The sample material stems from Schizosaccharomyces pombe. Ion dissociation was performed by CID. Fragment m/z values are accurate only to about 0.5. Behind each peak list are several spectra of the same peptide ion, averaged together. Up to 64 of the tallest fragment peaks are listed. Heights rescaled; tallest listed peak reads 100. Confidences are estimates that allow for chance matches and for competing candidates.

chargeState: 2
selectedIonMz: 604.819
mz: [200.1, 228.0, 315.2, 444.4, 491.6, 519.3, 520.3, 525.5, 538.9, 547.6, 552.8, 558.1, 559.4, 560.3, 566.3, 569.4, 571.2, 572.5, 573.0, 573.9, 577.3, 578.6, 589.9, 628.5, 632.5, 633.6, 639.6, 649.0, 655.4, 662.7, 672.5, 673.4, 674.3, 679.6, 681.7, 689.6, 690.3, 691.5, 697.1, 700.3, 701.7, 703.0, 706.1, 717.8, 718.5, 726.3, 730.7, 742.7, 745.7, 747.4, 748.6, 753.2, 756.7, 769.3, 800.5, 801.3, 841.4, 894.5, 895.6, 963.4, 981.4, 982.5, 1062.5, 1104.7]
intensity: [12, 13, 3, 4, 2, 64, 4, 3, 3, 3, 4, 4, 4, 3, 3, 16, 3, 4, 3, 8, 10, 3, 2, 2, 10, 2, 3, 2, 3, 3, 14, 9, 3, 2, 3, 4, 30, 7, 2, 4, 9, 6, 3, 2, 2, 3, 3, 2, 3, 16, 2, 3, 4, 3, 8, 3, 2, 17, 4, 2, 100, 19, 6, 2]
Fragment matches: y4 (519.3), y5 (632.5), y6 (747.4), y7 (894.5), y8 (981.4), b2 (228.0), b3 (315.2), b5 (577.3), b6 (690.3), b9 (1062.5), y8-H2O (963.4), b7-H2O (769.3), a2 (200.1), y4 13C (520.3), y5 13C (633.6), y6 13C (748.6), y7 13C (895.6), y8 13C (982.5)
Proposed peptides:
1. NISFDIPFQK (confident)
Modified residues: none
Molecular formula: C57H85N13O16
Matched intensity: 63%
Bond coverage: 6 of 9
Taxon: Schizosaccharomyces pombe
Residues the ladder does not order: N1-I2, P7-Q9